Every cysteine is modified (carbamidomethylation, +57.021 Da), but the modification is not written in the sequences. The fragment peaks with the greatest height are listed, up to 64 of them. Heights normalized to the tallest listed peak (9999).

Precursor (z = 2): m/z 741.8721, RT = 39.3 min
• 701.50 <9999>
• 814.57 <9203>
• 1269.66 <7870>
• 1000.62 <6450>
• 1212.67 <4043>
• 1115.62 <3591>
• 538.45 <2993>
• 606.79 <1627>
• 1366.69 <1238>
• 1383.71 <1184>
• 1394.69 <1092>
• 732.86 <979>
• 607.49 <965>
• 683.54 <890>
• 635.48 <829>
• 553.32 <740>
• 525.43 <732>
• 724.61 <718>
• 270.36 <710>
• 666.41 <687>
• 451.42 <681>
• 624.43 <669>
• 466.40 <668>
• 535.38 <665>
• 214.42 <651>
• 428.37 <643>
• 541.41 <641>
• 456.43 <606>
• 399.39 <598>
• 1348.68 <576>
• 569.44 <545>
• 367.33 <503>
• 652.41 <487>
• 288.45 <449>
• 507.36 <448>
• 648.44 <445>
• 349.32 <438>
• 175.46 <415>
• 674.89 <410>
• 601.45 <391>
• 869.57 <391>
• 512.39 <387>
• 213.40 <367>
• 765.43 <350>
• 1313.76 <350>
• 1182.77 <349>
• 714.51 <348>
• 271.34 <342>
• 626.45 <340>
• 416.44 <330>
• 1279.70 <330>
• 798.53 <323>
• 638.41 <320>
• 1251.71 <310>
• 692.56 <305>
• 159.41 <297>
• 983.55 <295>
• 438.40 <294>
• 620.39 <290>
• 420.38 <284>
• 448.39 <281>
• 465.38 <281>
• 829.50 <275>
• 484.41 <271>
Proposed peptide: VNGPDWLYSYLR, high, 99%
PTMs: none; Elemental formula: C70H99N17O19; Calculated monoisotopic mass: 1481.7303 Da; Precursor error: -0.4 ppm; Observed mass: 1481.730 Da; Residues the ladder does not order: Y10-R12
Fragment matches: [(701.50, "y5"), (814.57, "y6"), (1269.66, "y10"), (1000.62, "y7"), (1212.67, "y9"), (1115.62, "y8"), (538.45, "y4"), (606.79, "y9^2+"), (1366.69, "y11-NH3"), (1383.71, "y11"), (732.86, "p-H2O^2+"), (683.54, "y5-H2O or y11-H2O^2+"), (635.48, "y10^2+"), (270.36, "y2-H2O"), (451.42, "y3"), (466.40, "b5-NH3"), (652.41, "b6-NH3"), (765.43, "b7-NH3"), (1251.71, "y10-H2O"), (692.56, "y11^2+"), (983.55, "y7-NH3"), (465.38, "b5-H2O")]

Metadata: Recorded for this sample: run type: fraction series; organism: Candidatus Nanohaloarchaeum antarcticus with Halorubrum lacusprofundi (enrichment co-culture); material: cells (whole cell protein extract); extract: SDS-PAGE gel slice, in-gel trypsin digest; fraction: gel slice below 52 kDa. Proteins were digested with trypsin. The instrument used was Orbitrap Fusion Lumos. The fragment scans are low resolution (about ±0.5 m/z).